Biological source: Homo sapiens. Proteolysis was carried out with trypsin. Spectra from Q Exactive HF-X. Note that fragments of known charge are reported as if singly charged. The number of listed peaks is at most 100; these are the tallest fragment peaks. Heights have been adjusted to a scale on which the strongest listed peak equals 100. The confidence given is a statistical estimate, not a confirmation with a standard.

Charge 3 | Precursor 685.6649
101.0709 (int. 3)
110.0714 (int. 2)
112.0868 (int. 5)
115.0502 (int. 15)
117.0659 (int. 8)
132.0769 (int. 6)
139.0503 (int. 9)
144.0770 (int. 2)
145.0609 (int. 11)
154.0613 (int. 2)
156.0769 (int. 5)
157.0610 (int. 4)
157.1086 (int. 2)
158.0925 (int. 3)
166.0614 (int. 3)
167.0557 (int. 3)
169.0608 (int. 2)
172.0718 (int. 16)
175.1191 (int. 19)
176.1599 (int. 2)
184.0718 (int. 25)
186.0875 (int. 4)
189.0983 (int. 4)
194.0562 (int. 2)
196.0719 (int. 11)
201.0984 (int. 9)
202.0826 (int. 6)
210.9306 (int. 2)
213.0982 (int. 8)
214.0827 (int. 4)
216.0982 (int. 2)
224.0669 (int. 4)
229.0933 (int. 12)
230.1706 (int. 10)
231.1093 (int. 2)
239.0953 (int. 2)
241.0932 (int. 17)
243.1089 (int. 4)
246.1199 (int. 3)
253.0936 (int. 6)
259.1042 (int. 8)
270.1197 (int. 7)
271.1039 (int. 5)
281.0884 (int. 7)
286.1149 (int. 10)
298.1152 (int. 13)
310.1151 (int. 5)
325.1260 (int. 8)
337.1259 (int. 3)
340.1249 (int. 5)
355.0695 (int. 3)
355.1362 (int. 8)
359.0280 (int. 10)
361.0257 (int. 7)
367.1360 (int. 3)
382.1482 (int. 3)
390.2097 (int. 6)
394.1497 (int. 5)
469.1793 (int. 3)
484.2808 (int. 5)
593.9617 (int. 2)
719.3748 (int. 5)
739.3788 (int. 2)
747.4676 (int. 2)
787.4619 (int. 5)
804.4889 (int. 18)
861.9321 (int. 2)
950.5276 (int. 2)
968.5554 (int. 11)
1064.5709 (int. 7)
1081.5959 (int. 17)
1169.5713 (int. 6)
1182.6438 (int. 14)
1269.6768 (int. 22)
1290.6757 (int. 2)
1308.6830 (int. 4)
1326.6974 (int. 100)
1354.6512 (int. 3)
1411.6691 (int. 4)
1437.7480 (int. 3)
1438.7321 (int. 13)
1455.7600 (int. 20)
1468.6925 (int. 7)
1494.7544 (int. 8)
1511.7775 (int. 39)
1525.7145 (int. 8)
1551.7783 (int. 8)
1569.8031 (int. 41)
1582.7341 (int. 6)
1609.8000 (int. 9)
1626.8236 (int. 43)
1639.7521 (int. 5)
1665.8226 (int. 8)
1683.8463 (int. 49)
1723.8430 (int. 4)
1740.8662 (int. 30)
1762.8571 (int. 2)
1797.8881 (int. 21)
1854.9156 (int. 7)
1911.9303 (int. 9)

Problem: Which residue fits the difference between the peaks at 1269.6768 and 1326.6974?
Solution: The gap amounts to 57.0206; the matching residue is glycine (G) at residue mass 57.0215.

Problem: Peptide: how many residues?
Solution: The peptide has 21 residues.

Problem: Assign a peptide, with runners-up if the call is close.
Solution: GSGGGGGGGGQGSTNYGK(tmt)SQR
Certainty: almost certain

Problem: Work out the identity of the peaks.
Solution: 101.0709 -> immonium Q | 112.0868 -> immonium R-17 | 115.0502 -> internal-GG | 117.0659 -> a2 | 145.0609 -> b2 | 157.1086 -> y1-18 | 158.0925 -> y1-17 | 172.0718 -> internal-GGG | 175.1191 -> y1 | 184.0718 -> b3-18 | 186.0875 -> internal-GQ | 202.0826 -> b3 | 216.0982 -> internal-TN | 229.0933 -> internal-GGGG | 230.1706 -> tag ion | 231.1093 -> a4 | 241.0932 -> b4-18 | 243.1089 -> internal-GGQ | 259.1042 -> b4 | 298.1152 -> b5-18 | 355.1362 -> b6-18 | 390.2097 -> y3 | 469.1793 -> b8-18 | 484.2808 -> y6^2 | 719.3748 -> y11-17^2 | 747.4676 -> y4 | 787.4619 -> y5-17 | 804.4889 -> y5 | 950.5276 -> y6-17 | 1064.5709 -> y7-17 | 1081.5959 -> y7 | 1182.6438 -> y8 | 1269.6768 -> y9 | 1308.6830 -> y10-18 | 1326.6974 -> y10 | 1494.7544 -> y12-17 | 1511.7775 -> y12 | 1551.7783 -> y13-17 | 1665.8226 -> y15-17

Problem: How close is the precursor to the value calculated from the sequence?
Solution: The m/z should be 685.6649 in theory, so the error is 0.0 ppm.

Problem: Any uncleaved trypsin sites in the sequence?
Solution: 1 missed: after K18.

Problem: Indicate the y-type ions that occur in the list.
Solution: y1, y3, y4, y5, y6, y7, y8, y9, y10 and y12.